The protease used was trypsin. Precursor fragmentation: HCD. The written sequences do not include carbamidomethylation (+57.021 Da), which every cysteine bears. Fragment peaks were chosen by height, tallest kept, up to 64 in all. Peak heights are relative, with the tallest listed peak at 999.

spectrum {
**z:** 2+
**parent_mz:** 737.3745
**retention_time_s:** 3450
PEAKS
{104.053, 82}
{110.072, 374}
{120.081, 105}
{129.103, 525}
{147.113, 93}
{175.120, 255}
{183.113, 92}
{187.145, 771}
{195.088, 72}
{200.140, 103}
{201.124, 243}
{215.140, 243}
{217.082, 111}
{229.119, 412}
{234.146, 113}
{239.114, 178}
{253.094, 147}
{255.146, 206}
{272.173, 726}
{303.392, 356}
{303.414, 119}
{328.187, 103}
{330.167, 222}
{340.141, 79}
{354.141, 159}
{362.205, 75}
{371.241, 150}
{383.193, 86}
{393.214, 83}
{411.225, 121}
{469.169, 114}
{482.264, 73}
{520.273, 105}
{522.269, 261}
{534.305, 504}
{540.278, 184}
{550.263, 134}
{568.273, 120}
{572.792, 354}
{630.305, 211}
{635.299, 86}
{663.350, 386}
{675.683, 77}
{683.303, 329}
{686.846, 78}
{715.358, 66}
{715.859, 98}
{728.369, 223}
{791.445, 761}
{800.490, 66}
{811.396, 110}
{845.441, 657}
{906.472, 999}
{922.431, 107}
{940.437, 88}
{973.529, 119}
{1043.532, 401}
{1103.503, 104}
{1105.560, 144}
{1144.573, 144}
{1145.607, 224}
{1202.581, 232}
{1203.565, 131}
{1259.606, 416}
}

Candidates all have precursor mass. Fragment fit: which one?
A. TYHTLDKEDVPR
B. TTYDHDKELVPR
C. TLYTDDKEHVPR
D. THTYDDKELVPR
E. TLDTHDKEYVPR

Selected: E, TLDTHDKEYVPR. Counting the matched b and y ions gives 6 for A, 6 for B, 9 for C, 7 for D and 22 for E.

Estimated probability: 99%
Assigned peaks:
906.472 y7+
187.145 a2+
791.445 y6+
272.173 y2+
534.305 y4+
1259.606 y10+
229.119 int LD
1043.532 y8+
663.350 y5+
110.072 imm(H)
572.792 y9++
683.303 b6+
522.269 y8++
175.120 y1+
215.140 b2+
201.124 int LD-CO
1202.581 b10+
728.369 precursor-H2O++
330.167 b3+
630.305 y10++
255.146 y2-NH3+
540.278 a5+
239.114 int TH
354.141 int DTH
371.241 y3+
253.094 int HD
1144.573 y9+
550.263 b5-H2O+
568.273 b5+
469.169 int DTHD
217.082 int DT
811.396 b7+
922.431 b8-H2O+
1103.503 b9+
940.437 b8+
686.846 y11++